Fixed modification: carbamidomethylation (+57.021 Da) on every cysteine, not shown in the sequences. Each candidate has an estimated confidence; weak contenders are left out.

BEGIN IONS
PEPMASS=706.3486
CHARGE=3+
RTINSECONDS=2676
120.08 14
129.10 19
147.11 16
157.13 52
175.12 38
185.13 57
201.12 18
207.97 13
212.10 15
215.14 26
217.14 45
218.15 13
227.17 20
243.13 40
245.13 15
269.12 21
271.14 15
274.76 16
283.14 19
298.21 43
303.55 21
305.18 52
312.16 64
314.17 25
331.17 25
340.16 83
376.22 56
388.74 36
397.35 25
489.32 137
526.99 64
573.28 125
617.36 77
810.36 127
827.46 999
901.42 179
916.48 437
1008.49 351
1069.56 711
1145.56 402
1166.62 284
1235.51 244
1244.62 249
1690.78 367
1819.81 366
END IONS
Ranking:
1. ALIEAGASCVHFEDQLASAK | 0.99
Calculated mass: 2116.0259 Da
Share of listed intensity explained: 44%
Bonds covered: 12 of 19
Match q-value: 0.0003
Order not fixed by the main ion series: A1-L2, G6-C9, F12-D14, Q15-L16
Ion assignments:
  120.08 imm(F)
  129.10 y1-H2O
  147.11 y1
  157.13 a2
  185.13 b2
  201.12 y2-NH3
  215.14 internal IE-CO
  218.15 y2
  227.17 internal LI
  243.13 internal IE
  298.21 b3
  305.18 y3
  376.22 y4
  573.28 y10++
  617.36 y6
  810.36 y15++
  901.42 y17-H2O++
  1008.49 y9
  1145.56 y10
  1244.62 y11
  1690.78 y16
  1819.81 y17

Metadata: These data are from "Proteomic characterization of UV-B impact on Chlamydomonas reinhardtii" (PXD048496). The material is from Chlamydomonas reinhardtii. The sample: material: cells, membrane-enriched pellet; treatment: control (UV-B blocked); time: 16 h; medium: High Salt Medium. The digest was prepared with trypsin. The instrument was Q Exactive HF.